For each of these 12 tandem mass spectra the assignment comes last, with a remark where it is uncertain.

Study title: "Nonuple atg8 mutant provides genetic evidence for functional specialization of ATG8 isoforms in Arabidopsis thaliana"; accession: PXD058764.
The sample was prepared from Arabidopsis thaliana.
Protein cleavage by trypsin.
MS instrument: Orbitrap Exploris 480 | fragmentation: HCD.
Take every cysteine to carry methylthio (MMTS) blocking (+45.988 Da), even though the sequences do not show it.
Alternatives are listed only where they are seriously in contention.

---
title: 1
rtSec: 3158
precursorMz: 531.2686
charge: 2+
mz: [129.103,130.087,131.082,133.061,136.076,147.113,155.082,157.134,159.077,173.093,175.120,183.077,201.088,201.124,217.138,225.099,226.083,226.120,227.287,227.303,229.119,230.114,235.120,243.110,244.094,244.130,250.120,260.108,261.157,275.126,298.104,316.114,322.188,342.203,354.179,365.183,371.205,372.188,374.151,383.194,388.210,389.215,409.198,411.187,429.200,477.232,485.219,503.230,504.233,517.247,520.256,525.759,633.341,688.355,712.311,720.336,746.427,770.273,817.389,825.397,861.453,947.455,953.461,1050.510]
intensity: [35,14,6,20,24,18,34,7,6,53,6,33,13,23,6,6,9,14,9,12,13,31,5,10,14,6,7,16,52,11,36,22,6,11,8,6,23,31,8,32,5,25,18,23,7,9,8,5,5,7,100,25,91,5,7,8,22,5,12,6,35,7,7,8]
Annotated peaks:
147.113 y1
261.157 y2
389.215 y3
520.256 y4
633.341 y5
746.427 y6
861.453 y7
201.088 b2
316.114 b3
429.200 b4
129.103 y1-H2O
130.087 y1-NH3
244.130 y2-NH3
371.205 y3-H2O
372.188 y3-NH3
503.230 y4-NH3
183.077 b2-H2O
298.104 b3-H2O
411.187 b4-H2O
173.093 a2
201.124 DL-CO internal
229.119 DL internal
243.110 QN internal
260.108 MQ internal
342.203 DLL internal
374.151 MQN internal
Best match: EADLLMQNK 99%
Modifications: none
Intensity explained: 63%
Bond coverage: 7 of 8
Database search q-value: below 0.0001

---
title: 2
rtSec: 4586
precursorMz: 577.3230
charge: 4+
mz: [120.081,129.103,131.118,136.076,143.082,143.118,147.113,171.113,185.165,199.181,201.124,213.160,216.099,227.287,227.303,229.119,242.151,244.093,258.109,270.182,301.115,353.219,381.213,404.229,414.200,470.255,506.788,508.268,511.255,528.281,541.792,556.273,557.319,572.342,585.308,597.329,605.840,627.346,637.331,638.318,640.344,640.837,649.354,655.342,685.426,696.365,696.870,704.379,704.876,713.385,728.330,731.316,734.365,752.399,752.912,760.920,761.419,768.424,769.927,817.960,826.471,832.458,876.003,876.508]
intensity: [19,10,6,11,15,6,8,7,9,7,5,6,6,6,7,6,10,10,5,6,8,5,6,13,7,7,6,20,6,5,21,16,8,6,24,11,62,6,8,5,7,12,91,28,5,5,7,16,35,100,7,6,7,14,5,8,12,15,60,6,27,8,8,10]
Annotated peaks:
147.113 y1
506.788 y8++
605.840 y10++
404.229 y10+++
649.354 y11++
713.385 y12++
769.927 y13++
826.471 y14++
876.003 y15++
143.082 b2
258.109 b3
556.273 b6
655.342 b7
768.424 b8
129.103 y1-H2O
597.329 y10-NH3++
640.344 y11-H2O++
640.837 y11-NH3++
704.379 y12-H2O++
704.876 y12-NH3++
760.920 y13-H2O++
761.419 y13-NH3++
817.960 y14-NH3++
637.331 b7-H2O
638.318 b7-NH3
528.281 a6
627.346 a7
143.118 GL-CO internal
171.113 GL internal
185.165 LV-CO internal
201.124 TV internal
213.160 LV internal
216.099 QS internal
242.151 LQ internal
244.093 DQ internal
270.182 GLV internal
301.115 DQG internal
414.200 DQGL internal
120.081 Imm-F
136.076 Imm-Y
876.508 y15++ iso1
Best match: AADQGLVILQSPTVGYFRRSK 99%
Modifications: none
Intensity explained: 78%
Bond coverage: 10 of 20
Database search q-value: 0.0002

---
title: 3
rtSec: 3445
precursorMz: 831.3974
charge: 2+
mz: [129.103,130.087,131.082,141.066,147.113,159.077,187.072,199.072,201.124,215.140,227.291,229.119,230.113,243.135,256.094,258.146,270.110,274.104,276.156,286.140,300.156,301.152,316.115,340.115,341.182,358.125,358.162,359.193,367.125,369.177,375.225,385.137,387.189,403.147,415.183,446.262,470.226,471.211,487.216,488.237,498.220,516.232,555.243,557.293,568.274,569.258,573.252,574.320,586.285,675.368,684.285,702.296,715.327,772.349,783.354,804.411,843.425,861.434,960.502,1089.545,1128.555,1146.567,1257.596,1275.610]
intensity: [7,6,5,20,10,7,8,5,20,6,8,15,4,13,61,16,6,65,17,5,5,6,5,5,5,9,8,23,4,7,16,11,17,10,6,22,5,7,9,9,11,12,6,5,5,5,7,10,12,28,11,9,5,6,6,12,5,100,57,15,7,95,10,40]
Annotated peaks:
147.113 y1
276.156 y2
375.225 y3
446.262 y4
574.320 y5
675.368 y6
804.411 y7
861.434 y8
960.502 y9
1089.545 y10
1146.567 y11
1275.610 y12
159.077 b2
274.104 b3
387.189 b4
516.232 b5
573.252 b6
702.296 b7
129.103 y1-H2O
130.087 y1-NH3
258.146 y2-H2O
557.293 y5-NH3
843.425 y8-H2O
1128.555 y11-H2O
1257.596 y12-H2O
141.066 b2-H2O
256.094 b3-H2O
369.177 b4-H2O
498.220 b5-H2O
555.243 b6-H2O
684.285 b7-H2O
783.354 b8-H2O
131.082 a2
359.193 a4
488.237 a5
187.072 EG internal
201.124 DL-CO internal
215.140 LE-CO internal
229.119 DL internal
230.113 TQ internal
243.135 LE internal
286.140 GEV internal
300.156 LEG internal
301.152 TQA internal
316.115 EGE internal
358.162 DLE internal
415.183 DLEG internal
Best match: GTDLEGEVGETQAVEK 99%
Modifications: none
Intensity explained: 88%
Bond coverage: 14 of 15
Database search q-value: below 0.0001

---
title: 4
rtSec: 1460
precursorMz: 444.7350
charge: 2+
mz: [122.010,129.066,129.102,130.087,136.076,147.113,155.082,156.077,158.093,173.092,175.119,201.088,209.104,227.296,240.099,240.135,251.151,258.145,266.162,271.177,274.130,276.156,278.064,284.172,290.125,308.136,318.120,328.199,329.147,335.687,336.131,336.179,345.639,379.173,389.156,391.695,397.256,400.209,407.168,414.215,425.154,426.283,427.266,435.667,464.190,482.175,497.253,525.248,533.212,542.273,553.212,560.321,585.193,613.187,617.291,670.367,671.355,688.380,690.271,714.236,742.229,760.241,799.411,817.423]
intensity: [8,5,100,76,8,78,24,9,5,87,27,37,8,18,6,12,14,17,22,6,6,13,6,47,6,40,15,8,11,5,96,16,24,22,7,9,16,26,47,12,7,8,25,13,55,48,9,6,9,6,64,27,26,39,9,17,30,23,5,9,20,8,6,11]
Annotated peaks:
147.113 y1
284.172 y2
397.256 y3
560.321 y4
688.380 y5
817.423 y6
201.088 b2
329.147 b3
129.102 y1-H2O
130.087 y1-NH3
266.162 y2-H2O
671.355 y5-NH3
336.179 y5-NH3++
799.411 y6-H2O
400.209 y6-H2O++
173.092 a2
414.215 YLH internal
542.273 QYLH internal
136.076 Imm-Y
Best match: AEQYLHK 90%
Modifications: none
Intensity explained: 43%
Bond coverage: 6 of 6
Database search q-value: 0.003

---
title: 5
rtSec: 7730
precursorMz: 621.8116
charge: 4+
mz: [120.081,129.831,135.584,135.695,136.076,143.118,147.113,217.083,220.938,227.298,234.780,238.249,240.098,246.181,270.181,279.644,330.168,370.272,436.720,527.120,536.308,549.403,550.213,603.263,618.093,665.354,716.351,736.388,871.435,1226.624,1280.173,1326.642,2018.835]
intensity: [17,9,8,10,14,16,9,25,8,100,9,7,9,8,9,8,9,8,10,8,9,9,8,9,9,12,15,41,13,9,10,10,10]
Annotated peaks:
147.113 y1
536.308 y4
665.354 y5
736.388 y6
1326.642 y12
603.263 b6
716.351 b7
330.168 ISE internal
120.081 Imm-F
Best match: SSEVEALISEITDSSSIAEFELK 90%
Modifications: none
Intensity explained: 28%
Bond coverage: 7 of 22
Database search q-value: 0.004

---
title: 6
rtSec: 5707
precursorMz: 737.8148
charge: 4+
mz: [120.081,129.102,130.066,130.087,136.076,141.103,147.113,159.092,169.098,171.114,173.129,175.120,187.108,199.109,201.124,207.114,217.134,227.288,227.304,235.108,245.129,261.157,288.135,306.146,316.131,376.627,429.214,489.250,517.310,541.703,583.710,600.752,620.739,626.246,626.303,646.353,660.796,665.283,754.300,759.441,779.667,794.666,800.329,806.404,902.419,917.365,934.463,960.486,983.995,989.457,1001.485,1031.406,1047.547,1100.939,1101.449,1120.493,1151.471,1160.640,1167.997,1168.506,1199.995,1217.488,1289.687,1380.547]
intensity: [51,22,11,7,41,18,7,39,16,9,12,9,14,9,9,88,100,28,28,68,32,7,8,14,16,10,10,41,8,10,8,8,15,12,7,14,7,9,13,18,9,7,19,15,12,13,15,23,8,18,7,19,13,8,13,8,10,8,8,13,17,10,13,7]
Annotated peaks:
147.113 y1
261.157 y2
489.250 y4
245.129 y4++
626.303 y5
902.419 y7
989.457 y8
1120.493 y9
1100.939 y19++
1151.471 y20++
1199.995 y21++
800.329 y21+++
235.108 b2
306.146 b3
129.102 y1-H2O
130.087 y1-NH3
1167.997 y21-CH4SO++
288.135 b3-H2O
207.114 a2
120.081 Imm-F
1101.449 y19++ iso1
1168.506 y21-CH4SO++ iso1
Best match: SFAPFPTGCM[Oxidation]FHSEGGLMSFEHPMNK 80% / SFAPFPTGCMFHSEGGLM[Oxidation]SFEHPMNK 10%
Same sequence; the site is what is uncertain.

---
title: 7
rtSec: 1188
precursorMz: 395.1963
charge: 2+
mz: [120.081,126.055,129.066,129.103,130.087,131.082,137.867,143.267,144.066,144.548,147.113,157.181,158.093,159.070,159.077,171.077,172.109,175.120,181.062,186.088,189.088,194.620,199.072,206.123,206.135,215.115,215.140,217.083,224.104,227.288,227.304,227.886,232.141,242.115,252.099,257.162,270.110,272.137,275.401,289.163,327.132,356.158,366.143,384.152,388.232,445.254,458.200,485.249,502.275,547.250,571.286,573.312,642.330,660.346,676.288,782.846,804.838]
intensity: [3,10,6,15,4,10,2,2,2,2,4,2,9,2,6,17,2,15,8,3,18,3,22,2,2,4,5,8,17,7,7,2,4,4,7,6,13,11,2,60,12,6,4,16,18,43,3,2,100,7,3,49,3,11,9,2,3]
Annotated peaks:
175.120 y1
232.141 y2
289.163 y3
388.232 y4
194.620 y4++
445.254 y5
502.275 y6
573.312 y7
660.346 y8
217.083 b2
158.093 y1-NH3
215.115 y2-NH3
272.137 y3-NH3
485.249 y6-NH3
642.330 y8-H2O
199.072 b2-H2O
270.110 b3-H2O
327.132 b4-H2O
384.152 b5-H2O
189.088 a2
129.066 AG internal
131.082 SA-CO internal
159.077 SA internal
186.088 AGG internal
Best match: ESAGGVGGR 99%
Modifications: none
Intensity explained: 72%
Bond coverage: 8 of 8
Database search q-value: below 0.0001

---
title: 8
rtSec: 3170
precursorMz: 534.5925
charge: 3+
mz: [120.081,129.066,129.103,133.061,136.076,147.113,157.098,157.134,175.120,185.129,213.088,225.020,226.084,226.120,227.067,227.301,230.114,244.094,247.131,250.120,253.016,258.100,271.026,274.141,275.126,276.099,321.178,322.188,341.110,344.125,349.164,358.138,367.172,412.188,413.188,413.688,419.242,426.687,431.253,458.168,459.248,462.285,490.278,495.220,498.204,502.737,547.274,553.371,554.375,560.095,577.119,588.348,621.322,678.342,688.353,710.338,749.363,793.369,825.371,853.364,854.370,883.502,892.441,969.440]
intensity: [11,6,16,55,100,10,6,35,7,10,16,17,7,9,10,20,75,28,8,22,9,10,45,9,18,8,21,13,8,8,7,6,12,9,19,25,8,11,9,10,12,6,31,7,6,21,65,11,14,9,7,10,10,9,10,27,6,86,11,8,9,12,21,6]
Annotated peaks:
147.113 y1
321.178 y3
547.274 y5
274.141 y5++
710.338 y6
419.242 b3
490.278 b4
621.322 b5
678.342 b6
793.369 b7
892.441 b8
129.103 y1-H2O
462.285 a4
136.076 Imm-Y
Best match: RVYAMGDVYPESSK 99%
Modifications: none
Intensity explained: 37%
Bond coverage: 9 of 13
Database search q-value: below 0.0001

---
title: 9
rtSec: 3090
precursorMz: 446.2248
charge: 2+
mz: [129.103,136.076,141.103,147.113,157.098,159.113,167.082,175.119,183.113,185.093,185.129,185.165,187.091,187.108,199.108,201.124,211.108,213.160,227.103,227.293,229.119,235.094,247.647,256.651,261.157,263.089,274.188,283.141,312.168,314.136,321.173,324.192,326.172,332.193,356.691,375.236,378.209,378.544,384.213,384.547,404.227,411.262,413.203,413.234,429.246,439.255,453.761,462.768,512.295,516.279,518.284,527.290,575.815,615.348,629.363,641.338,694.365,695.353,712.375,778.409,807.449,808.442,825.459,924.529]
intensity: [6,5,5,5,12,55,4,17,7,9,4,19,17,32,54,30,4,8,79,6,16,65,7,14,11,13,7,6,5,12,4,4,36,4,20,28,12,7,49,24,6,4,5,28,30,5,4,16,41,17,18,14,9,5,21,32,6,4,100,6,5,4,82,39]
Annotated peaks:
147.113 y1
261.157 y2
332.193 y3
429.246 y4
516.279 y5
629.363 y6
263.089 b2
129.103 y1-H2O
235.094 a2
Best match: CLLSPANK 90%
Modifications: only the fixed ones
Intensity explained: 14%
Bond coverage: 6 of 7
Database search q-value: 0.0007

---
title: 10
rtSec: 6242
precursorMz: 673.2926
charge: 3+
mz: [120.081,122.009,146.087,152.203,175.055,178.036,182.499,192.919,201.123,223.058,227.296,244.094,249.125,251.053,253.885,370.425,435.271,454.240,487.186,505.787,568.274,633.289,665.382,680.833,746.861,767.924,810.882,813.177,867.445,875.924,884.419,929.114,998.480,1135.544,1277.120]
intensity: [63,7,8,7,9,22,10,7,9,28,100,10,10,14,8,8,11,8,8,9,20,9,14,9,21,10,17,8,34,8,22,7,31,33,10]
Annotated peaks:
435.271 y3
665.382 y5
867.445 y7
998.480 y8
1135.544 y9
568.274 y9++
810.882 y13++
884.419 y14++
251.053 b2
122.009 a1
223.058 a2
244.094 DQ internal
249.125 TF internal
120.081 Imm-F
Best match: CTFEDQIHMSDMVFLR 90%
Modifications: only the fixed ones
Intensity explained: 51%
Bond coverage: 7 of 15
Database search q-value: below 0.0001

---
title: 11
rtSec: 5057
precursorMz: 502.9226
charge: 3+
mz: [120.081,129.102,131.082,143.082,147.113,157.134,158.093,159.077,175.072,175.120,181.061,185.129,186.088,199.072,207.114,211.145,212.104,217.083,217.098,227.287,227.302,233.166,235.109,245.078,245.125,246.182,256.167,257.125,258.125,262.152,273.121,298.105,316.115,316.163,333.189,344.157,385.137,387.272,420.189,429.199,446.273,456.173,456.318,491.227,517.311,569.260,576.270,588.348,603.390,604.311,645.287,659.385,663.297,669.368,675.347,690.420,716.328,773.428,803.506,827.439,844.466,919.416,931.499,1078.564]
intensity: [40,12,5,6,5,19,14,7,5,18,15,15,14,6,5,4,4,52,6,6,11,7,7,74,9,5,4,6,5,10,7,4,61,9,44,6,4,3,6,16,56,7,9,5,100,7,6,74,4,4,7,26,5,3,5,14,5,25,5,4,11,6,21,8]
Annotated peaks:
175.120 y1
262.152 y2
333.189 y3
446.273 y4
517.311 y5
588.348 y6
659.385 y7
773.428 y8
844.466 y9
931.499 y10
1078.564 y11
245.078 b2
316.115 b3
429.199 b4
576.270 b5
663.297 b6
919.416 b9
158.093 y1-NH3
245.125 y2-NH3
316.163 y3-NH3
827.439 y9-NH3
298.105 b3-H2O
645.287 b6-H2O
716.328 b7-H2O
217.083 a2
131.082 SA-CO internal
143.082 AA internal
157.134 AL-CO internal
159.077 SA internal
185.129 AL internal
186.088 AN internal
207.114 FS-CO internal
217.098 FS-H2O internal
235.109 FS internal
256.167 AAL internal
257.125 ANA internal
273.121 SAN internal
344.157 SANA internal
420.189 FSAN internal
120.081 Imm-F
Best match: DEALFSANAAALASR 99%
Modifications: none
Intensity explained: 84%
Bond coverage: 13 of 14
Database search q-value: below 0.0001

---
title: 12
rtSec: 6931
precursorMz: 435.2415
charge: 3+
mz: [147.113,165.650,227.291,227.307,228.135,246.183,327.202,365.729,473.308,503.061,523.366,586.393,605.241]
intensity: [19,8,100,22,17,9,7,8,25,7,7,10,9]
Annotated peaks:
147.113 y1
246.183 y2
473.308 y5
586.393 y6
605.241 b6
228.135 LGG internal
327.202 GGLV internal
Best match: LGACVDLLGGLVK 90%
Modifications: only the fixed ones
Intensity explained: 39%
Bond coverage: 5 of 12
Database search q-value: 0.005